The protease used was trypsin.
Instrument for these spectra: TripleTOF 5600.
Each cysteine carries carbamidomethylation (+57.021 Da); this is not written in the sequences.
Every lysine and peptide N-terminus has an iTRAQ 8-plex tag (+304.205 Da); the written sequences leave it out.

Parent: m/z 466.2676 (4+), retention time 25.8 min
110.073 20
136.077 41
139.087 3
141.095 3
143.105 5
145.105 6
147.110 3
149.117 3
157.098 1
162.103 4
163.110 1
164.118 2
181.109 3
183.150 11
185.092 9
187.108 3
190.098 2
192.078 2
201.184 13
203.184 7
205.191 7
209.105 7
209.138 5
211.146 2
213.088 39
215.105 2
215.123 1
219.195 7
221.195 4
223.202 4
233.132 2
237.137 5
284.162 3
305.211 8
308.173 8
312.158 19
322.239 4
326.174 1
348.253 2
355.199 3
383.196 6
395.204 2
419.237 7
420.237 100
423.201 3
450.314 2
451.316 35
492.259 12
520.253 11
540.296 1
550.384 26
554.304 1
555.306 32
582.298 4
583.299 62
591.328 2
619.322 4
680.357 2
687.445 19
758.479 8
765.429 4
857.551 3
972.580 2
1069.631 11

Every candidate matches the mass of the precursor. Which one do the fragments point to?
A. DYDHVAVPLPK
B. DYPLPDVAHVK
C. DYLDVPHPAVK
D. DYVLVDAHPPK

Selected: B, DYPLPDVAHVK. Matched b and y ions: 3 for A, 10 for B, 4 for C and 3 for D.

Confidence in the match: almost certain
What each peak is: 420.237 -> b1, 583.299 -> b2, 136.077 -> immonium Y, 213.088 -> internal-PD, 451.316 -> y1, 555.306 -> a2, 550.384 -> y2, 110.073 -> immonium H, 687.445 -> y3, 183.150 -> internal-PL-CO, 520.253 -> internal-PDVAH, 1069.631 -> y7, 185.092 -> internal-PD-CO, 758.479 -> y4, 305.211 -> whole tag, 308.173 -> internal-VAH, 619.322 -> internal-PDVAHV, 857.551 -> y5, 972.580 -> y6, 211.146 -> internal-PL, 680.357 -> b3